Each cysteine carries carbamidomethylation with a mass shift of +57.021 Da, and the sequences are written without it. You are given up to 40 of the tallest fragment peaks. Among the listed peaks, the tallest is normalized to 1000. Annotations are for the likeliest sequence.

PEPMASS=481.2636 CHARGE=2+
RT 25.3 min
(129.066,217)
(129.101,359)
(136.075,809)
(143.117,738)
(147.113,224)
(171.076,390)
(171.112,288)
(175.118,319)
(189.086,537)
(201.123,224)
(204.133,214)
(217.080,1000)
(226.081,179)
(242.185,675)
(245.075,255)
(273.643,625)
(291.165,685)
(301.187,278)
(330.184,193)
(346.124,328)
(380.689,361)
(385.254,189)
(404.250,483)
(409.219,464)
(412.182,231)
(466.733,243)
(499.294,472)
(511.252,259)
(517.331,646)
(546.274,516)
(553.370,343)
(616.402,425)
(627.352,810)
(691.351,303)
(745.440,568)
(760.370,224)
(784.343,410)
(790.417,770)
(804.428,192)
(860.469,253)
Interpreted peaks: y1 = 147.113, y2 = 204.133, y3 = 291.165, y4 = 404.250, y5 = 517.331, y6 = 616.402, y7 = 745.440, y8 = 860.469, b2 = 217.080, b3 = 346.124, y1-18 = 129.101, a2 = 189.086
Possible peptides:
* TDEVLLSGK	99%
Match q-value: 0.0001; Source protein: Protein MAK10 homolog (natc-1, O17003); Location: 531-539; Neutral mass: 960.513 Da; Order taken from the database: none

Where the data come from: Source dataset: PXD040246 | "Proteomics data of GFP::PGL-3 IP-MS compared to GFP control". The specimen is from Caenorhabditis elegans. Conditions of this sample: material: embryos; treatment: heat stress (26 °C); extract: GFP-Trap immunoprecipitation. Enzyme used for proteolysis: trypsin. Instrument: Orbitrap Exploris 480 (fragmentation by HCD).